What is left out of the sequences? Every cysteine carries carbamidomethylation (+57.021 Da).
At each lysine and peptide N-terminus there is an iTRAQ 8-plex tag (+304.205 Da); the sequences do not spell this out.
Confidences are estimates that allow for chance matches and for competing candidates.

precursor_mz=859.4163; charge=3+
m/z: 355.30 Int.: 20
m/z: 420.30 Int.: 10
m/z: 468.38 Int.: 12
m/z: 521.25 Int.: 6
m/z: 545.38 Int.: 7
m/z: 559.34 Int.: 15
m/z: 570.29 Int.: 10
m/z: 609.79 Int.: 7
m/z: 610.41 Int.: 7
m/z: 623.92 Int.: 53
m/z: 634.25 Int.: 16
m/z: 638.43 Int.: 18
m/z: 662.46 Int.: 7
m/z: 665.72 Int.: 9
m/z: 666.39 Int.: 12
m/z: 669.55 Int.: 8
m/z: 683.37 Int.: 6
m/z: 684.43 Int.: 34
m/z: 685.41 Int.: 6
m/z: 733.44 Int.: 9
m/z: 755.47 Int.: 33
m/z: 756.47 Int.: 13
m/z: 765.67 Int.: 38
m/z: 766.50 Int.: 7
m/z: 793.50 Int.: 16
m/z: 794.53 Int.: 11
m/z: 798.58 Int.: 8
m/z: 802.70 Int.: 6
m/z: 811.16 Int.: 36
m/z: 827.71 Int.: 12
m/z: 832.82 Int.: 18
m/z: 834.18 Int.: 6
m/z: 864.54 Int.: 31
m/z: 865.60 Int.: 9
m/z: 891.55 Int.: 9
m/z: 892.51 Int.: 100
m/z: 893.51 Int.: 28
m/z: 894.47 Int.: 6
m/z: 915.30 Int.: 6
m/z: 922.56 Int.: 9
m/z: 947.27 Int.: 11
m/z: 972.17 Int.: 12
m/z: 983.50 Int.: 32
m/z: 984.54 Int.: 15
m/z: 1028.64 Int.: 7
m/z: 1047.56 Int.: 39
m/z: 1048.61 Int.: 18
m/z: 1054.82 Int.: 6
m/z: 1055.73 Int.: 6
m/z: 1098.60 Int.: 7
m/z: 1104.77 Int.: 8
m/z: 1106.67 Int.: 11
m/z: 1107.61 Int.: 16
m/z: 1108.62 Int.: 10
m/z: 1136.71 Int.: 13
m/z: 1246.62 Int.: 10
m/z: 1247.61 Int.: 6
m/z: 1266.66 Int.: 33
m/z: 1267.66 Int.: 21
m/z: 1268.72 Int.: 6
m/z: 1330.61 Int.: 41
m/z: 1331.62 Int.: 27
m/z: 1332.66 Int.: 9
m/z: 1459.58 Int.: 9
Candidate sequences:
1. YSEAHPQEPADGQEVLQAM[Oxidation]R | 0.99
Modifications: oxidation on M19
Calculated mass: 2575.2280 Da
Error: -0.3 ppm
Explained intensity: 56%
Residues the ladder does not order: S2-E3, P6-Q7, P9-D11, G12-E14, Q17-R20
Peak identities: 892.51 = b5, 623.92 = b8 2+, 1330.61 = y12, 1047.56 = y9, 765.67 = b11 2+, 684.43 = b3, 755.47 = b4, 864.54 = a5, 893.51 = b5 13C, 1331.62 = y12 13C, 1048.61 = y9 13C, 634.25 = y5, 559.34 = b7 2+, 756.47 = b4 13C, 468.38 = b1, 972.17 = b15 2+, 947.27 = y17 2+, 1246.62 = b8, 733.44 = y6, 922.56 = b14 2+, 1459.58 = y13, 665.72 = y12 2+, 1028.64 = b16 2+, 685.41 = b3 13C, 1247.61 = b8 13C, 521.25 = y4

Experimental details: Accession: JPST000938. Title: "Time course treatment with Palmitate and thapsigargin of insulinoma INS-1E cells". The sample originates from Rattus rattus. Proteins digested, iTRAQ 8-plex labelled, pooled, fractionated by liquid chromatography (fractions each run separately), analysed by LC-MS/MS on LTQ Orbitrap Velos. Sample conditions: material: INS-1E insulinoma cells; strain: INS-1E. Proteins were digested with trypsin. Recorded with CID fragmentation (instrument: LTQ Orbitrap Velos). Expect fragment mass errors of up to 0.5 m/z.